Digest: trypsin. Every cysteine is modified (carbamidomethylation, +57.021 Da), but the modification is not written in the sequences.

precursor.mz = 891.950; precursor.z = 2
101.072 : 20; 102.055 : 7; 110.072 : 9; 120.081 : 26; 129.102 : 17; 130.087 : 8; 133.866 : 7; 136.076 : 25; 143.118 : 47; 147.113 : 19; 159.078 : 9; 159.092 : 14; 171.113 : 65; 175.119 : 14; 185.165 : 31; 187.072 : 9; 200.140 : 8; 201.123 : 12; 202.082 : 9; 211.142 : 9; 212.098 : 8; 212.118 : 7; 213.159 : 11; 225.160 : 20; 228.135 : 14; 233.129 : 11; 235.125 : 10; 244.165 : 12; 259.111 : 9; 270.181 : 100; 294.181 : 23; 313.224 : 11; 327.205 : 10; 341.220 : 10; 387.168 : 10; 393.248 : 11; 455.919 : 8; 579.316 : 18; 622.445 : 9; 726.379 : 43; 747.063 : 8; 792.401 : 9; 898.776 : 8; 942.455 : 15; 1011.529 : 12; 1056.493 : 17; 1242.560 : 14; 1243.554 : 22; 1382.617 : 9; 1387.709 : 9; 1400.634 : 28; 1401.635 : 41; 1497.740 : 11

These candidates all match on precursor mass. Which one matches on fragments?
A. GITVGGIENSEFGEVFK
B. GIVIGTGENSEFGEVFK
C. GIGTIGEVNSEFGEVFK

B fits best.

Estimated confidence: 99%
Ions assigned:
270.181: b3
171.113: b2
143.118: a2
726.379: y6
1401.635: y13 isotope
185.165: internal IV-28
1400.634: y13
120.081: immonium F
294.181: y2
147.113: y1
579.316: y5
129.102: y1-18
1056.493: y9
942.455: y8
1242.560: y11
213.159: internal IV
393.248: y3
1382.617: y13-18
202.082: internal NS
187.072: internal GE
159.078: internal GT
130.087: y1-17
102.055: immonium E